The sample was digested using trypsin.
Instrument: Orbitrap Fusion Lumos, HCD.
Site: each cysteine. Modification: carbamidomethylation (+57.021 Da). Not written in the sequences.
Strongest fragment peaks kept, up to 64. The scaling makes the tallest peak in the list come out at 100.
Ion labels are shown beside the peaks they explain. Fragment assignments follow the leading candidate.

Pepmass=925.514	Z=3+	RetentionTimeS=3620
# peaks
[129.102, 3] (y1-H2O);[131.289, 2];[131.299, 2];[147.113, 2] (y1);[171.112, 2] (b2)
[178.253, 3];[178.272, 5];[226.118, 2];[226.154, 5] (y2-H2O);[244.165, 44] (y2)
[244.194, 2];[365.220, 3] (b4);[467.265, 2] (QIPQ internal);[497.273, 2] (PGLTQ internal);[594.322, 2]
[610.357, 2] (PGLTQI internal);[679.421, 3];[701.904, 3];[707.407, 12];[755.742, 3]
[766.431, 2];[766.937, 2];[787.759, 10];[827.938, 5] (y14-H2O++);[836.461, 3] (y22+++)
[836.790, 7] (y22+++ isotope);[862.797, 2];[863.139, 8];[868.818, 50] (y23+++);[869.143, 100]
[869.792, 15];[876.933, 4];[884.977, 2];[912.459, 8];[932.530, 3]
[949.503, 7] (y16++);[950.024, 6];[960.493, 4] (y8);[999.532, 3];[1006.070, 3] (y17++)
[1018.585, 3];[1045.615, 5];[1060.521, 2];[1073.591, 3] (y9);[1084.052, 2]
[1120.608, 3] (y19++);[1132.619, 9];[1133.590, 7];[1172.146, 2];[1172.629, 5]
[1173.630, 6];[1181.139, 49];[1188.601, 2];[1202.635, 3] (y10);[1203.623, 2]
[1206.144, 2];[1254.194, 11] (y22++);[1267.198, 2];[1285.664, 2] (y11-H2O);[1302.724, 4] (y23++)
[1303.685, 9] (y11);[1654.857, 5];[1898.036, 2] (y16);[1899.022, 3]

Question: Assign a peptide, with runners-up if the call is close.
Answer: VAPPGLTQIPQIQKTEISFRPNDPK
ID confidence: 0.99